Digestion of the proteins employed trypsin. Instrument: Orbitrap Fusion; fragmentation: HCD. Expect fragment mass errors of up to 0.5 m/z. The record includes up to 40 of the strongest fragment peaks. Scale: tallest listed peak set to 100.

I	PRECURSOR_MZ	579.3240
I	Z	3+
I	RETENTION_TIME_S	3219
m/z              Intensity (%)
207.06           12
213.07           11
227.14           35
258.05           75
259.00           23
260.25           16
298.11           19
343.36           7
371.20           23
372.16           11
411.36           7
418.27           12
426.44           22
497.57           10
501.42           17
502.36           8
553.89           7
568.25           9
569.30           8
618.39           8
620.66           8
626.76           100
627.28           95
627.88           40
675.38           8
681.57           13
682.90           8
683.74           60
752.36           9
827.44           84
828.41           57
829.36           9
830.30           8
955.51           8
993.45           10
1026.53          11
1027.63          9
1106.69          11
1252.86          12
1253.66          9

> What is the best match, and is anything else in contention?
DAALLPEAKPNDLQIK [0.99]

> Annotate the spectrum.
m/z 501.42: y4
m/z 827.44: y7
m/z 955.51: y8
m/z 1026.53: y9
m/z 1252.86: y11
m/z 626.76: y11²⁺
m/z 418.27: y11³⁺
m/z 683.74: y12²⁺
m/z 258.05: b3
m/z 371.20: b4
m/z 828.41: y7+i
m/z 1027.63: y9+i

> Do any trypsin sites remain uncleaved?
No.

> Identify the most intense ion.
m/z 626.76 represents y11²⁺, namely the last 11 residues (PEAKPNDLQIK), charge 2+.

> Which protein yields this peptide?
Similarity to unknown protein (Q9LU52), residues 242 to 257; the same sequence is also encoded elsewhere (other genes: 2).